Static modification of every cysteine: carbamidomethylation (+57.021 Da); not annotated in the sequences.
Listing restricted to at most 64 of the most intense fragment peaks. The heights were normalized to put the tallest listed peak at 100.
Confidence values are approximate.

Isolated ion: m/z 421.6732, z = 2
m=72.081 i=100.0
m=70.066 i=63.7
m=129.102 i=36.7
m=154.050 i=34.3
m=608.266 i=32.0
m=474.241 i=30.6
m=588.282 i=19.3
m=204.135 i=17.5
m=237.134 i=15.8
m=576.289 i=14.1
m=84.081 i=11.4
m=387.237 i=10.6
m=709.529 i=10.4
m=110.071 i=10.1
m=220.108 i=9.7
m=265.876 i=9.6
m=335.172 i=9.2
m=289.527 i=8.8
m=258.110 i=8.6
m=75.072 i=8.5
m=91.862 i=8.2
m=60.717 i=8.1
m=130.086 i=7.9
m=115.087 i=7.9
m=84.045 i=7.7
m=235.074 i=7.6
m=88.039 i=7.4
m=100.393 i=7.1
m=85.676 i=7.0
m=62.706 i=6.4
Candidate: SM[+15.9949]SDAMGK (probable)
Mods: oxidation on M2 | Molecular formula: C31H55N9O14S2 | Taxon: Mytilus edulis | Neutral mass: 841.332 Da
Assigned peaks:
m=72.081 i=100.0 unassigned
m=70.066 i=63.7 unassigned
m=129.102 i=36.7 y1-18
m=154.050 i=34.3 unassigned
m=608.266 i=32.0 y6
m=474.241 i=30.6 unassigned
m=588.282 i=19.3 unassigned
m=204.135 i=17.5 y2
m=237.134 i=15.8 unassigned
m=576.289 i=14.1 unassigned
m=84.081 i=11.4 Imm-K-17
m=387.237 i=10.6 unassigned
m=709.529 i=10.4 unassigned
m=110.071 i=10.1 unassigned
m=220.108 i=9.7 unassigned
m=265.876 i=9.6 unassigned
m=335.172 i=9.2 y3
m=289.527 i=8.8 unassigned
m=258.110 i=8.6 b3-64
m=75.072 i=8.5 unassigned
m=91.862 i=8.2 unassigned
m=60.717 i=8.1 unassigned
m=130.086 i=7.9 y1-17
m=115.087 i=7.9 unassigned
m=84.045 i=7.7 unassigned
m=235.074 i=7.6 b2
m=88.039 i=7.4 Imm-D
m=100.393 i=7.1 unassigned
m=85.676 i=7.0 unassigned
m=62.706 i=6.4 unassigned

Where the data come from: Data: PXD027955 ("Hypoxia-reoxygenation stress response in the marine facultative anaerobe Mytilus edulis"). Sampled organism(s): Mytilus edulis. The sample: material: digestive gland mitochondria; extract: phosphoprotein enrichment; treatment: normoxic control. Proteins were proteolysed with trypsin. Note that the instrument was Q Exactive.